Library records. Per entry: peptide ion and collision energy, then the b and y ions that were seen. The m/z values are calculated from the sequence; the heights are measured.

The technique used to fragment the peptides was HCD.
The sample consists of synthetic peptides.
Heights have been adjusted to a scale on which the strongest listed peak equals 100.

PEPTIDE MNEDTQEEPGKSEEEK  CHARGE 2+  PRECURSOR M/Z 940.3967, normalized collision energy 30
147.113 4 y1
246.091 17 b2
276.155 15 y2
375.133 9 b3
405.198 5 y3
490.160 14 b4
534.241 4 y4
591.208 6 b5
621.273 25 y5
695.820 4 y12^2+
753.334 5 y13^2+
817.855 13 y14^2+
848.309 4 b7
874.876 12 y15^2+
903.442 100 y8
977.352 13 b8
1032.484 25 y9
1161.527 22 y10
1289.586 4 y11
1390.633 15 y12
1505.660 5 y13

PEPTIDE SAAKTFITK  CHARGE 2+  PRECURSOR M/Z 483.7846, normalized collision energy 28
147.113 100 y1
159.076 36 b2
230.114 9 b3
248.160 34 y2
404.750 49 y7^2+
410.732 8 b8^2+
440.269 31 y8^2+
459.256 7 b5
606.325 21 b6
609.361 36 y5
719.409 29 b7
737.456 29 y6
808.493 45 y7
820.456 14 b8

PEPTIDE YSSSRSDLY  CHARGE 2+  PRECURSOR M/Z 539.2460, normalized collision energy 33
182.081 38 y1
251.103 14 b2
295.165 4 y2
392.167 4 b7^2+
448.709 1 b8^2+
581.268 3 b5
653.325 4 y5
668.300 1 b6
740.357 12 y6
783.327 78 b7
827.389 100 y7
896.411 35 b8
914.421 96 y8

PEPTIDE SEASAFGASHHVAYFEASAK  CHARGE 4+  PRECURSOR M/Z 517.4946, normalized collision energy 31
147.113 40 y1
217.082 72 b2
218.150 11 y2
288.119 11 b3
305.182 19 y3
376.219 25 y4
446.188 6 b5
492.241 9 y14^3+
505.262 22 y5
541.263 21 y15^3+
541.736 6 b11^2+
561.783 14 y10^2+
564.943 5 y16^3+
591.270 5 b12^2+
626.789 16 b13^2+
630.312 58 y11^2+
652.330 28 y6
673.828 12 y12^2+
709.347 14 y13^2+
737.857 100 y14^2+
811.392 57 y15^2+
815.393 37 y7
846.910 24 y16^2+
886.430 30 y8
890.426 12 y17^2+
985.499 10 y9
1122.558 10 y10

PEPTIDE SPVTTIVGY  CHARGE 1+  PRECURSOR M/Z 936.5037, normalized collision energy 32
182.081 11 y1
185.092 57 b2
239.103 10 y2
284.160 100 b3
338.171 14 y3
385.208 70 b4
486.256 68 b5
599.340 38 b6
698.408 9 b7
755.430 2 b8